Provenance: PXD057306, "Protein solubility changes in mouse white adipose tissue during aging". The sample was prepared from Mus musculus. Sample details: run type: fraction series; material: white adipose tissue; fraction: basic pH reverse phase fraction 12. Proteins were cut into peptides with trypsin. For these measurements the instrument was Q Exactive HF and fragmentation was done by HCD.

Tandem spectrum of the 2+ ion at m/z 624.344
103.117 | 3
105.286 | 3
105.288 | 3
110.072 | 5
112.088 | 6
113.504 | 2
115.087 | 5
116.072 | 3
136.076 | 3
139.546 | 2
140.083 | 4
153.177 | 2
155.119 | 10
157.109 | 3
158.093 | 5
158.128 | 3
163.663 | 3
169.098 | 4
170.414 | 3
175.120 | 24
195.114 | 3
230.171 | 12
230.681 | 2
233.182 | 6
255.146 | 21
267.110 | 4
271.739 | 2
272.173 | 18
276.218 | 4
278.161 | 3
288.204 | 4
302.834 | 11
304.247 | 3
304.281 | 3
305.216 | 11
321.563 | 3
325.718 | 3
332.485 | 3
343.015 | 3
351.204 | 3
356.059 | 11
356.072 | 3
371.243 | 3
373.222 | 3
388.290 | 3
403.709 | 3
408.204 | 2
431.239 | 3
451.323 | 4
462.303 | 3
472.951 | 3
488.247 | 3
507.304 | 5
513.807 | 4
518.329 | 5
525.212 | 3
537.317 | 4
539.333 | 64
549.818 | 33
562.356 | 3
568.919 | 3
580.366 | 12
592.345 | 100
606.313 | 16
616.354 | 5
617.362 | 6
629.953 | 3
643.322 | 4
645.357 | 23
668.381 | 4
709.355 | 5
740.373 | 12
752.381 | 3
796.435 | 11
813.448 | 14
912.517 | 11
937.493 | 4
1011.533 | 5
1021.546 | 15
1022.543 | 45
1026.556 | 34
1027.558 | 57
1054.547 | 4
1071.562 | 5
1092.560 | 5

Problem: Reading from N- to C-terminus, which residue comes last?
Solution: R = arginine.

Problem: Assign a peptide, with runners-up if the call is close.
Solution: [+304.2071]-M[+15.9949]QEPAVPR (0.99)

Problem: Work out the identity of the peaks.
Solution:
m/z 112.088: R-NH3 immonium
m/z 157.109: y1-H2O
m/z 158.093: y1-NH3
m/z 175.120: y1
m/z 255.146: y2-NH3
m/z 272.173: y2
m/z 305.216: whole tag
m/z 371.243: y3
m/z 539.333: y5
m/z 592.345: precursor-CH4SO^2+
m/z 645.357: b3-CH4SO
m/z 668.381: y6
m/z 709.355: b3
m/z 796.435: y7
m/z 813.448: b5-CH4SO
m/z 912.517: b6-CH4SO

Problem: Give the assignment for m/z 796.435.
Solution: At m/z 796.435 the ion is y7, which denotes the last 7 residues (QEPAVPR), charge 1+.

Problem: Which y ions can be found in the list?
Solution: y1, y2, y3, y5, y6 and y7.

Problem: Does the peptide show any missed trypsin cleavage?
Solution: Zero.